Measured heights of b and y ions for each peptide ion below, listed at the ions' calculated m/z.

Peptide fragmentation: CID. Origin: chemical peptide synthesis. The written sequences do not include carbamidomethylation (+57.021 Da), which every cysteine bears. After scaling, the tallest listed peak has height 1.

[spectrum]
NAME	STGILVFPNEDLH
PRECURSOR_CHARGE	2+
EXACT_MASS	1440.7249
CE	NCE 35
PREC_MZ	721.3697
|m/e|height|Ion|
|:---|:---|:---|
|269.161|0.020|y2|
|359.193|0.080|b4|
|384.188|0.020|y3|
|436.201|0.040|y7 2+|
|472.277|0.100|b5|
|485.735|0.040|y8 2+|
|513.230|0.020|y4|
|542.277|0.030|y9 2+|
|571.345|0.300|b6|
|598.819|0.020|y10 2+|
|627.273|0.100|y5|
|677.854|0.050|y12 2+|
|815.466|0.030|b8|
|871.394|1.000|y7|
|929.509|0.010|b9|
|970.463|0.360|y8|
|1058.552|0.030|b10|
|1083.547|0.250|y9|
|1173.579|0.030|b11|
|1286.663|0.050|b12|

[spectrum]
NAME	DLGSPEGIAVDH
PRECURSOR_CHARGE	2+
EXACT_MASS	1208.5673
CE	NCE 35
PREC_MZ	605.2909
|m/e|height|Ion|
|:---|:---|:---|
|229.118|0.120|b2|
|271.104|0.030|y2|
|286.140|0.080|b3|
|370.172|0.030|y3|
|373.172|0.360|b4|
|419.209|0.150|y8 2+|
|441.209|0.200|y4|
|462.725|0.050|y9 2+|
|491.235|0.090|y10 2+|
|547.777|0.030|y11 2+|
|554.293|0.020|y5|
|611.315|0.040|y6|
|740.357|0.020|y7|
|769.373|0.110|b8|
|837.410|1.000|y8|
|840.410|0.030|b9|
|924.442|0.060|y9|
|939.478|0.030|b10|
|981.464|0.290|y10|

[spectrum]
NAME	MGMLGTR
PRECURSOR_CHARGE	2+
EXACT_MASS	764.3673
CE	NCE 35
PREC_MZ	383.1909
|m/e|height|Ion|
|:---|:---|:---|
|175.119|0.030|y1|
|189.069|0.260|b2|
|276.167|0.070|y2|
|289.160|0.140|y5 2+|
|317.671|0.020|y6 2+|
|320.110|0.530|b3|
|333.188|1.000|y3|
|433.194|0.240|b4|
|446.272|0.800|y4|
|490.215|0.030|b5|
|577.313|0.410|y5|
|591.263|0.010|b6|
|634.334|0.950|y6|

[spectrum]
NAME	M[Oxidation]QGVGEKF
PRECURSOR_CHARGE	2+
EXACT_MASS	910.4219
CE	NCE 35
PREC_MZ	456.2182
|m/e|height|Ion|
|:---|:---|:---|
|166.086|0.520|y1|
|240.626|0.040|y4 2+|
|276.101|0.390|b2|
|294.181|0.380|y2|
|333.123|0.150|b3|
|373.679|0.160|b7 2+|
|382.701|0.120|y7 2+|
|423.224|0.100|y3|
|432.191|0.500|b4|
|480.245|0.760|y4|
|489.213|0.040|b5|
|579.314|0.210|y5|
|618.255|0.390|b6|
|636.335|1.000|y6|
|746.350|0.440|b7|
|764.394|0.060|y7|

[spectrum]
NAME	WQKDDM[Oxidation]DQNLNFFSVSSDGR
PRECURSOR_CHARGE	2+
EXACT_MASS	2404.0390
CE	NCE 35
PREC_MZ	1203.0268
|m/e|height|Ion|
|:---|:---|:---|
|434.199|0.048|y4|
|521.231|0.571|y5|
|558.267|0.190|b4|
|620.300|0.238|y6|
|673.294|0.381|b5|
|707.332|0.857|y7|
|820.329|0.048|b6|
|854.400|0.810|y8|
|935.356|0.810|b7|
|1001.469|0.762|y9|
|1029.947|0.048|b17 2+|
|1045.958|1.000|y18 2+|
|1063.415|0.143|b8|
|1109.987|0.048|y19 2+|
|1115.512|0.905|y10|
|1177.458|0.238|b9|
|1228.596|0.286|y11|
|1290.542|0.190|b10|
|1342.639|0.333|y12|
|1404.585|0.143|b11|
|1470.697|0.952|y13|
|1551.653|0.238|b12|
|1585.724|0.143|y14|
|1698.722|0.238|b13|
|1732.760|0.381|y15|
|1785.754|0.095|b14|
|1847.786|0.190|y16|
|1884.822|0.190|b15|
|1962.813|0.143|y17|

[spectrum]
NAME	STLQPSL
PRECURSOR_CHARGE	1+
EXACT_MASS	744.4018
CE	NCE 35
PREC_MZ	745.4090
|m/e|height|Ion|
|:---|:---|:---|
|219.134|0.030|y2|
|302.171|0.090|b3|
|316.187|0.960|y3|
|430.230|1.000|b4|
|444.245|0.160|y4|
|527.282|0.070|b5|
|557.329|0.070|y5|
|614.314|0.250|b6|

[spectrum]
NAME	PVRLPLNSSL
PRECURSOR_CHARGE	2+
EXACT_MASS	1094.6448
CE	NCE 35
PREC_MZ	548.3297
|m/e|height|Ion|
|:---|:---|:---|
|197.128|0.040|b2|
|219.134|0.200|y2|
|306.166|0.090|y3|
|338.729|0.030|b6 2+|
|353.230|0.240|b3|
|395.750|0.360|b7 2+|
|420.209|0.070|y4|
|439.266|0.490|b8 2+|
|466.314|0.540|b4|
|482.782|1.000|b9 2+|
|499.803|0.020|y9 2+|
|533.293|0.030|y5|
|563.366|0.040|b5|
|630.346|0.330|y6|
|676.450|0.410|b6|
|743.430|0.170|y7|
|790.493|0.470|b7|
|877.525|0.320|b8|
|899.531|0.160|y8|
|964.557|0.100|b9|
|998.599|0.030|y9|